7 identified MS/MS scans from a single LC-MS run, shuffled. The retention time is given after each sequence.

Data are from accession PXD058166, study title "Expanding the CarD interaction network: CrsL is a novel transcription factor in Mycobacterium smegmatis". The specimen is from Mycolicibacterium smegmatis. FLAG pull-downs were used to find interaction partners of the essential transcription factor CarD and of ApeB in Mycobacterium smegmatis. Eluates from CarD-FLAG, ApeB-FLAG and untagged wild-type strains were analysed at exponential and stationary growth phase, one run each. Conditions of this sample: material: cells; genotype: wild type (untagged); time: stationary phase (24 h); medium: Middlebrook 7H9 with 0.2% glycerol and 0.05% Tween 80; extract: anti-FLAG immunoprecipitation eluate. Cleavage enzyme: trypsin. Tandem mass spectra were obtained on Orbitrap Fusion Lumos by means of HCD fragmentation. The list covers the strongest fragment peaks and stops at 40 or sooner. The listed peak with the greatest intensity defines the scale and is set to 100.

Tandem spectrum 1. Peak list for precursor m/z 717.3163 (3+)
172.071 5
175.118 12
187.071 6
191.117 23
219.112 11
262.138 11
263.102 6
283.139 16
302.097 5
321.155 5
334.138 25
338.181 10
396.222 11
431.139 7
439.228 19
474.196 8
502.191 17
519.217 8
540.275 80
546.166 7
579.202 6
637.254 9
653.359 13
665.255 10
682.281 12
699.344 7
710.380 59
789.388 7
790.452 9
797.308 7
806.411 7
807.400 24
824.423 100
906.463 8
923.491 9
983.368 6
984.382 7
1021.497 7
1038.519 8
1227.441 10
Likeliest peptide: AFDANYDGEEDVNGLTTYR
ID confidence: firm, 99%
Also possible: none
Peak annotations: 175.118 y1, 338.181 y2, 439.228 y3, 540.275 y4, 653.359 y5, 710.380 y6, 824.423 y7, 923.491 y8, 1038.519 y9, 219.112 b2, 334.138 b3, 519.217 b5, 682.281 b6, 797.308 b7, 983.368 b9, 1227.441 b11, 321.155 y2-NH3, 806.411 y7-H2O, 807.400 y7-NH3, 906.463 y8-NH3, 1021.497 y9-NH3, 502.191 b5-NH3, 665.255 b6-NH3, 191.117 a2, 172.071 NG internal, 187.071 DA internal, 263.102 FD internal, 302.097 DGE internal, 431.139 DGEE internal
Elution time: 43.6 minutes

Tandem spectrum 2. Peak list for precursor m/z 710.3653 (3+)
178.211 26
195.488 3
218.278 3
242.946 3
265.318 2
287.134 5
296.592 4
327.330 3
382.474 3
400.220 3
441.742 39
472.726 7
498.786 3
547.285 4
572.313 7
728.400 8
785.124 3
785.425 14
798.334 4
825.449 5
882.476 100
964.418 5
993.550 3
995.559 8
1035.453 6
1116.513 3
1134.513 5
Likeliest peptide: SAQLFADAC(+57.02)AVIPGGVNSPVR
ID confidence: firm, 99%
Also possible: none
Peak annotations: 572.313 y5, 728.400 y7, 785.425 y8, 882.476 y9, 441.742 y9²⁺, 995.559 y10, 287.134 b3, 400.220 b4, 547.285 b5, 964.418 b9, 1035.453 b10, 1134.513 b11, 1116.513 b11-H2O
Elution time: 55.2 minutes

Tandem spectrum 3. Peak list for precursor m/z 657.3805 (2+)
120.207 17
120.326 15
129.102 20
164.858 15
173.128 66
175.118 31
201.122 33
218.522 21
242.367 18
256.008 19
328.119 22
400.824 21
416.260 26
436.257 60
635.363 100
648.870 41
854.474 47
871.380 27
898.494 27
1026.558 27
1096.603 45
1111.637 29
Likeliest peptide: TVLEGRLEQLR
ID confidence: firm, 99%
Also possible: none
Peak annotations: 175.118 y1, 416.260 y3, 436.257 y7²⁺, 201.122 b2, 898.494 b8, 1026.558 b9, 854.474 y7-NH3, 1096.603 y9-NH3, 173.128 a2, 648.870 precursor-NH3²⁺
Elution time: 29.6 minutes

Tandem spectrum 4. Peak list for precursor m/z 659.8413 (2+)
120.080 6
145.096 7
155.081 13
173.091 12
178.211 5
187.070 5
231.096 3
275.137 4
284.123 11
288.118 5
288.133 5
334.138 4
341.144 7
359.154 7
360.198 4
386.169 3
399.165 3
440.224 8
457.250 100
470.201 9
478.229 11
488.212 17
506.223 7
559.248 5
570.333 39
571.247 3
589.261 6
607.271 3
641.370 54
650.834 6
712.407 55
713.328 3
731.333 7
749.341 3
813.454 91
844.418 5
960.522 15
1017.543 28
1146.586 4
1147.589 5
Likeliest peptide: ATEGFTAALPGQR
ID confidence: firm, 99%
Also possible: none
Peak annotations: 360.198 y3, 457.250 y4, 570.333 y5, 641.370 y6, 712.407 y7, 813.454 y8, 960.522 y9, 1017.543 y10, 1146.586 y11, 173.091 b2, 359.154 b4, 506.223 b5, 607.271 b6, 749.341 b8, 440.224 y4-NH3, 155.081 b2-H2O, 284.123 b3-H2O, 341.144 b4-H2O, 488.212 b5-H2O, 589.261 b6-H2O, 731.333 b8-H2O, 844.418 b9-H2O, 145.096 a2, 478.229 a5, 650.834 precursor-H2O²⁺, 187.070 EG internal, 231.096 TE internal, 288.118 TEG internal, 334.138 EGF internal, 120.080 immonium F, 1147.589 y11 iso1
Elution time: 34.3 minutes

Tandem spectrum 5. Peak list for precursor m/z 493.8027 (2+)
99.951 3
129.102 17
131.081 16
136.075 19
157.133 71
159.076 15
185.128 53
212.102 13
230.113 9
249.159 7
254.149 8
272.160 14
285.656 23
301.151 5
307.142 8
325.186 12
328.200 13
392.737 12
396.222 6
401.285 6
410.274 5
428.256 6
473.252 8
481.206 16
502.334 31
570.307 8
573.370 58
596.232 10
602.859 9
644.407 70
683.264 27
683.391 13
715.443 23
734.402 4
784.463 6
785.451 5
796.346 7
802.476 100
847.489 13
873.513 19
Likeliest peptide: LASAAATLLR
ID confidence: firm, 99%
Also possible: none
Peak annotations: 401.285 y3, 502.334 y4, 573.370 y5, 644.407 y6, 715.443 y7, 802.476 y8, 873.513 y9, 185.128 b2, 272.160 b3, 784.463 y8-H2O, 785.451 y8-NH3, 392.737 y8-H2O²⁺, 428.256 y9-H2O²⁺, 254.149 b3-H2O, 325.186 b4-H2O, 396.222 b5-H2O, 157.133 a2, 131.081 AS-CO internal, 159.076 AS internal, 212.102 ASA-H2O internal, 230.113 ASA internal, 301.151 ASAA internal
Likely interfering peptide: C(+57.02)LKAPILSDSSC(+57.02)K [z=3] - 307.142 y2, 473.252 b4, 481.206 y4, 570.307 b5, 596.232 y5, 683.264 y6, 683.391 b6, 796.346 y7
Elution time: 33.1 minutes

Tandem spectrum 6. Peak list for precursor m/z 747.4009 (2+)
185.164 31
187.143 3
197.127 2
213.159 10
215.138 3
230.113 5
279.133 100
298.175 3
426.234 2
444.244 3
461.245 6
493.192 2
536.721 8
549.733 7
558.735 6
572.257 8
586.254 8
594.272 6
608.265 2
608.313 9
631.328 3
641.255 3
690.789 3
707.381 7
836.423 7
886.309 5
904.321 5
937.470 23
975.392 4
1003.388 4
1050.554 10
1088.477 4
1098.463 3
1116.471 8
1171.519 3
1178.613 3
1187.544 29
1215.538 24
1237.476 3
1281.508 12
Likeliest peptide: ITTQITEVFGQTR
ID confidence: firm, 99%
Also possible: none
Peak annotations: 461.245 y4, 608.313 y5, 707.381 y6, 836.423 y7, 937.470 y8, 1050.554 y9, 1178.613 y10, 215.138 b2, 444.244 b4, 631.328 y11-H2O²⁺, 197.127 b2-H2O, 298.175 b3-H2O, 426.234 b4-H2O, 187.143 a2
Elution time: 43.4 minutes

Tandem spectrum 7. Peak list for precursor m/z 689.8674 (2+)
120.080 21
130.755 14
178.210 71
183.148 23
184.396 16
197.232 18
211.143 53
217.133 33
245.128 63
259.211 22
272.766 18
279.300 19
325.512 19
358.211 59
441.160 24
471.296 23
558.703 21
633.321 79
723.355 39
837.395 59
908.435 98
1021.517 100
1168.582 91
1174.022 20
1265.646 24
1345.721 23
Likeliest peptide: IPFLANWQFSR
ID confidence: firm, 99%
Also possible: none
Peak annotations: 723.355 y5, 837.395 y6, 908.435 y7, 1021.517 y8, 1168.582 y9, 1265.646 y10, 633.321 y10²⁺, 211.143 b2, 358.211 b3, 471.296 b4, 183.148 a2, 217.133 PF-CO internal, 245.128 PF internal, 120.080 immonium F
Elution time: 61.6 minutes